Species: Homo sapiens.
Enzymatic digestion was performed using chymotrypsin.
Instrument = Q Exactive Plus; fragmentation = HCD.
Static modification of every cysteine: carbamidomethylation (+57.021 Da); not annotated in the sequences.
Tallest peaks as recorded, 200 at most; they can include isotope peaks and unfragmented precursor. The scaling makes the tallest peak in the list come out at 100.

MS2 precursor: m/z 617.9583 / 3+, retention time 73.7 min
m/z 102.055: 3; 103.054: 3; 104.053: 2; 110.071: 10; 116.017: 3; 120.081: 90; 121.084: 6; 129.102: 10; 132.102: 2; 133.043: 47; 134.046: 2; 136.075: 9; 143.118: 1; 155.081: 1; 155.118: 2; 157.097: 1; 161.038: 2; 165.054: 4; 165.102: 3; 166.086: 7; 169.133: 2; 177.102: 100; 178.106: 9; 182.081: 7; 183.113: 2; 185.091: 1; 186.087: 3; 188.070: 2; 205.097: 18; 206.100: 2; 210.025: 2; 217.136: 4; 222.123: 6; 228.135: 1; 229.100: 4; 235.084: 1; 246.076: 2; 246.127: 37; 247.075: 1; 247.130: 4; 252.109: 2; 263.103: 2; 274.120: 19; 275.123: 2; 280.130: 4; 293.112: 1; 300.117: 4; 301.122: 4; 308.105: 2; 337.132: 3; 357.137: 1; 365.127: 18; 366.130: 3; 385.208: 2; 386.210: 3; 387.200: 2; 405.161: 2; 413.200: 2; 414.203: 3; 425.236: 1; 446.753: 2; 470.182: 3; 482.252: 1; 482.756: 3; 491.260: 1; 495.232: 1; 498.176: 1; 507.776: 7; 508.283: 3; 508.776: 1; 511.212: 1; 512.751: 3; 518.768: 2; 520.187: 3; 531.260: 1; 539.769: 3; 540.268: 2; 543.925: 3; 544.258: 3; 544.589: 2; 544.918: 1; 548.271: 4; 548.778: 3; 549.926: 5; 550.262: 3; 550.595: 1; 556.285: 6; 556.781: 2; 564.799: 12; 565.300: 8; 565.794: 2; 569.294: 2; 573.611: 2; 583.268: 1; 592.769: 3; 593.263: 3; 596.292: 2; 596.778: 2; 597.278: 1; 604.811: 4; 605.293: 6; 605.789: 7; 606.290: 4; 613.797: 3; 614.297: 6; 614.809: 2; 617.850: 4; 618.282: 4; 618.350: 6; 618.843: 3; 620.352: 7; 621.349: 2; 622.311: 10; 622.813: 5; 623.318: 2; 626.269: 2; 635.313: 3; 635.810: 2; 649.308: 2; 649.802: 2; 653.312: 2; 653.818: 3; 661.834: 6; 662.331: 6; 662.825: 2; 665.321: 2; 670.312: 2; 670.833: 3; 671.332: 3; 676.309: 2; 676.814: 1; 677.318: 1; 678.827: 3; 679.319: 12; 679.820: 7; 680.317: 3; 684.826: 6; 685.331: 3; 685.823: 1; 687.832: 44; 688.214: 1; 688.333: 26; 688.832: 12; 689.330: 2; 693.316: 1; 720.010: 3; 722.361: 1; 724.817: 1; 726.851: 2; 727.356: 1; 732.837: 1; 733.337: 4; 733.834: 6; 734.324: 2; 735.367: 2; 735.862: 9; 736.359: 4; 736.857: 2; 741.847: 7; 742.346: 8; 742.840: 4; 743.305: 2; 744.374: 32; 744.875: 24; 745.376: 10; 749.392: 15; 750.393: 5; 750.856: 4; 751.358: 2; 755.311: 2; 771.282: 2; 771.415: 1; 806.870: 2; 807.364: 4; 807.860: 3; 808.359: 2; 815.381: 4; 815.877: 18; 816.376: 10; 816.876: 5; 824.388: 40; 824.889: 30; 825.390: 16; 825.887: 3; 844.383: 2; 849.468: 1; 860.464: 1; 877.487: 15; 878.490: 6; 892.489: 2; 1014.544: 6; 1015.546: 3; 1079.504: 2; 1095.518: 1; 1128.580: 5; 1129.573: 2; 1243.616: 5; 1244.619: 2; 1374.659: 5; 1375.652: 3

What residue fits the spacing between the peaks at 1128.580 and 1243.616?
gap=115.036; residue=aspartate (D); residue mass=115.027

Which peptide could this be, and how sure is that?
GFCIMDNHKERIANF
How sure: 99%

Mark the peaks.
* 102.06 = imm. E
* 104.05 = imm. M
* 110.07 = imm. H
* 120.08 = imm. F
* 121.08 = imm. F M+1
* 133.04 = imm. C(cam)
* 134.05 = imm. C(cam) M+1
* 166.09 = y1
* 177.10 = a2
* 178.11 = a2 M+1
* 186.09 = int. AN
* 205.10 = b2
* 206.10 = b2 M+1
* 246.13 = int. CI-28
* 247.08 = int. MD
* 247.13 = int. CI-28 M+1
* 252.11 = int. NH
* 263.10 = y2-17
* 274.12 = int. CI
* 275.12 = int. CI M+1
* 280.13 = y2
* 308.11 = int. FC
* 337.13 = a3
* 365.13 = b3
* 366.13 = b3 M+1
* 405.16 = int. CIM
* 495.23 = int. DNHK
* 498.18 = int. MDNH
* 507.78 = y8^2
* 508.28 = y8^2 M+1
* 520.19 = int. CIMD
* 549.93 = y13^3
* 550.26 = y13^3 M+1
* 550.60 = y13^3 M+2
* 556.29 = y9-17^2
* 556.78 = y9-17^2 M+1
* 564.80 = y9^2
* 565.30 = y9^2 M+1
* 613.80 = y10-17^2
* 620.35 = y5
* 622.31 = y10^2
* 622.81 = y10^2 M+1
* 623.32 = y10^2 M+2
* 678.83 = y11-18^2
* 679.32 = y11-17^2
* 679.82 = y11-17^2 M+1
* 680.32 = y11-17^2 M+2
* 687.83 = y11^2
* 688.33 = y11^2 M+1
* 688.83 = y11^2 M+2
* 689.33 = y11^2 M+3
* 735.37 = y12-18^2
* 735.86 = y12-17^2
* 736.36 = y12-17^2 M+1
* 736.86 = y12-17^2 M+2
* 742.35 = b12-18^2
* 744.37 = y12^2
* 744.88 = y12^2 M+1
* 745.38 = y12^2 M+2
* 749.39 = y6
* 750.39 = y6 M+1
* 815.38 = y13-18^2
* 815.88 = y13-17^2
* 816.38 = y13-17^2 M+1
* 816.88 = y13-17^2 M+2
* 824.39 = y13^2
* 824.89 = y13^2 M+1
* 825.39 = y13^2 M+2
* 825.89 = y13^2 M+3
* 860.46 = y7-17
* 877.49 = y7
* 878.49 = y7 M+1
* 1014.54 = y8
* 1015.55 = y8 M+1
* 1128.58 = y9
* 1243.62 = y10
* 1244.62 = y10 M+1
* 1374.66 = y11
* 1375.65 = y11 M+1